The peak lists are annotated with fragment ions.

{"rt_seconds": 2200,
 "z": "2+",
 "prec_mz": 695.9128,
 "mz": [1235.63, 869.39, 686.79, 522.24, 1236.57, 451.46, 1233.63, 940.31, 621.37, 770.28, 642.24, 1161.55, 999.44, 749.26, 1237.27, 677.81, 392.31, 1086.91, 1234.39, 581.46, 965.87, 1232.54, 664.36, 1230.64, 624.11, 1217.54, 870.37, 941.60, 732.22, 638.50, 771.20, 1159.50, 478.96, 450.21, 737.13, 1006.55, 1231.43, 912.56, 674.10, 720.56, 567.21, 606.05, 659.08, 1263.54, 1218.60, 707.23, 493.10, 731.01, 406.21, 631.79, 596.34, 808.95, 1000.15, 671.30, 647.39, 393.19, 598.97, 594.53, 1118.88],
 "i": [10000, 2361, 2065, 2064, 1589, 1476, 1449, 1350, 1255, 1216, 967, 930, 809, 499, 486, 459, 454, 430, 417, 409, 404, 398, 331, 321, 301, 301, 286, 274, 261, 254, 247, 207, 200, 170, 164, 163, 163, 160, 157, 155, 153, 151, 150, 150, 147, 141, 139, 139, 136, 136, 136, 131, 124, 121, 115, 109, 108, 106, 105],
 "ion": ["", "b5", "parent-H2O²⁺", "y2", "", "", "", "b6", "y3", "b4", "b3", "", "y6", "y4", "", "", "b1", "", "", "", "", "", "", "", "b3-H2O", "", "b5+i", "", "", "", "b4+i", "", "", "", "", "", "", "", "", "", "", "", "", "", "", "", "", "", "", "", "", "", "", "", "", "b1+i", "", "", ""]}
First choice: [TMTpro]-SSYQVAK[TMTpro]
Reliability: 0.99
Also possible: n/a
Precursor mass error: -0.2 ppm; Backbone bonds with an ion: 5 of 6; Protein: Carnitine O-palmitoyltransferase 1, muscle isoform (CPT1B, Q92523); Peptide ends: one end was not made by the enzyme; Residues the ladder does not order: S2-Y3

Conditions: Derived from Homo sapiens. Enzyme used for proteolysis: trypsin. The instrument in this experiment was Orbitrap Fusion Lumos; ions were fragmented by CID. Expect fragment mass errors of up to 0.5 m/z.